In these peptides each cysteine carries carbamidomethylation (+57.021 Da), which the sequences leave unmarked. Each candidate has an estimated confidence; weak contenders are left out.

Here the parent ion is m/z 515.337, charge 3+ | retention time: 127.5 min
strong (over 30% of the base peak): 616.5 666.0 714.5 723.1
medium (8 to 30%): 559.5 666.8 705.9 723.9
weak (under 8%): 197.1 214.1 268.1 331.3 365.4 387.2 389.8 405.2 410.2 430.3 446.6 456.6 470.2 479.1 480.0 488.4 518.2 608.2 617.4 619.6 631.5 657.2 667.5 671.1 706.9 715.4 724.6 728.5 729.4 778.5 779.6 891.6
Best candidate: VNVNLLIFLLNK[+8.0142]K[+8.0142] (99%)
Modified residues: a heavy SILAC label on K12 and a heavy SILAC label on K13 | Chemical formula: C61[13C]12H126N14[15N]4O17 | Calculated mass: 1542.9832 Da | Share of listed intensity explained: 67% | Backbone bonds with an ion: 7 of 12 | Order not fixed by the main ion series: L9-K13
Annotation: 197.1: b2-NH3, 214.1: b2, 389.8: y6++, 410.2: b4-NH3, 559.5: y9++, 616.5: y10++, 631.5: y5, 666.0: y11++, 723.1: y12++, 778.5: y6, 779.6: y6 iso1, 891.6: y7

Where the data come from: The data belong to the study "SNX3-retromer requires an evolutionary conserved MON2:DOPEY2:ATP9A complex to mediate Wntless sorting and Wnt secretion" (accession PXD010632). Organism: Homo sapiens. Experimental condition: strain: RPE-1; material: cell lysate; extract: GFP nanotrap immunoprecipitation; silac channels: GFP (light), GFP-SNX3 (medium), GFP-SNX12 (heavy). Proteins were digested with trypsin. Instrument: LTQ Orbitrap Velos (fragmentation by CID). Fragments were measured at unit resolution, so match them within 0.5 m/z.